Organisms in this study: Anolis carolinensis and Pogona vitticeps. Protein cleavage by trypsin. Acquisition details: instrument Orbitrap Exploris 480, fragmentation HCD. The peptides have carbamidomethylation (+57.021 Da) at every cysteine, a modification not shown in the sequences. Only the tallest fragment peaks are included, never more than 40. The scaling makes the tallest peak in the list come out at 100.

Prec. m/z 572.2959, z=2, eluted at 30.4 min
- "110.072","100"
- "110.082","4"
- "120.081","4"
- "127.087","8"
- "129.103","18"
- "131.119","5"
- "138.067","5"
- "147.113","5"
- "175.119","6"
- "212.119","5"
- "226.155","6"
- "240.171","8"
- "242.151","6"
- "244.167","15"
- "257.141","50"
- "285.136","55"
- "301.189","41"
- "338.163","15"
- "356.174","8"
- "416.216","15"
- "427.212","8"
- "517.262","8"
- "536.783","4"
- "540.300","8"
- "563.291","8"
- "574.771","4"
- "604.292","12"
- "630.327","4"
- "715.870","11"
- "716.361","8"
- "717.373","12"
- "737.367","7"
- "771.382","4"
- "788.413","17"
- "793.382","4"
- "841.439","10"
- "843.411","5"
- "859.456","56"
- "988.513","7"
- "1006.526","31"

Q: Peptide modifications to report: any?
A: Yes. To be listed: deamidation on N8.

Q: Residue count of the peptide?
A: 11 residues in total.

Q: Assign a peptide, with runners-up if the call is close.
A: HFAALSTN(deam)GPK
Certainty: 99%
Could also be: none

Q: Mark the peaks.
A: Imm-H at 110.072; y9 at 859.456; b2 at 285.136; a2 at 257.141; y3 at 301.189; y10 at 1006.526; y1-18 at 129.103; y8 at 788.413; y4 at 416.216; y2 at 244.167; b3-18 at 338.163; y6 at 604.292; y7 at 717.373; y9-18 at 841.439; b4 at 427.212; p-18^2 at 563.291; b5 at 540.300; y5 at 517.262; b3 at 356.174; y10-18 at 988.513; y2-18 at 226.155; b8 at 843.411; y1 at 147.113; Imm-F at 120.081; y8-17 at 771.382

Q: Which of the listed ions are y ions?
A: y1, y2, y3, y4, y5, y6, y7, y8, y9 and y10.